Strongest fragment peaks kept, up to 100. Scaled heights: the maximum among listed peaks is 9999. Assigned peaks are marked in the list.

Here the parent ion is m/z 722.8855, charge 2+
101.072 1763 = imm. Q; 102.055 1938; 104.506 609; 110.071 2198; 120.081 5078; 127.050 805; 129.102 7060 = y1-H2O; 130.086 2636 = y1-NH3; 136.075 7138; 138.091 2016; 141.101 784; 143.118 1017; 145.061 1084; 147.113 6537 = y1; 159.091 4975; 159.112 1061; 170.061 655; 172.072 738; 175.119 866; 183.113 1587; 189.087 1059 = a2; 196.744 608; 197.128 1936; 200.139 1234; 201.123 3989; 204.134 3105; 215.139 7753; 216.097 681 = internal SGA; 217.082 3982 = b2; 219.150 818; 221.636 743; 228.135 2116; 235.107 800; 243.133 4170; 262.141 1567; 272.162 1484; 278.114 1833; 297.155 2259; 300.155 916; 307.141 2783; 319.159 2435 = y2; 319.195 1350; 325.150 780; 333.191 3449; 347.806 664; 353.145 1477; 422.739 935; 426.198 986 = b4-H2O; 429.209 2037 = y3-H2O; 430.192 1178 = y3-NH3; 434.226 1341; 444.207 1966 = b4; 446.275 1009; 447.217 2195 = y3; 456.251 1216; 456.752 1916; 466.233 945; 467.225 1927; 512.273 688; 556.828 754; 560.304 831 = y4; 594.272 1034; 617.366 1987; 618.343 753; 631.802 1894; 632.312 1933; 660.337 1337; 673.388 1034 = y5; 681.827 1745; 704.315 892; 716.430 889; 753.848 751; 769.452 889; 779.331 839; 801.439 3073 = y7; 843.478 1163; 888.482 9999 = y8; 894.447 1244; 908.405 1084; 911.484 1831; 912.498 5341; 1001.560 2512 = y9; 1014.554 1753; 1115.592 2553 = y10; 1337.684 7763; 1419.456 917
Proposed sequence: TDLNLSGALIQD(+57.02)K (moderate)
Observed mass: 1443.756 Da

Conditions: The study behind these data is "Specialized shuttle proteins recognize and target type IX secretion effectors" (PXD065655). Derived from Flavobacterium johnsoniae. Sample conditions: strain: CJ1827 (streptomycin-resistant derivative of ATCC 17061); material: cell lysate; medium: Casitone Yeast Extract (CYE); extract: anti-GFP co-immunoprecipitation after DSSO cross-linking. The proteins underwent trypsin digestion. The data come from Q Exactive Plus. Where isotope peaks gave a fragment's charge, it was converted to its singly charged m/z.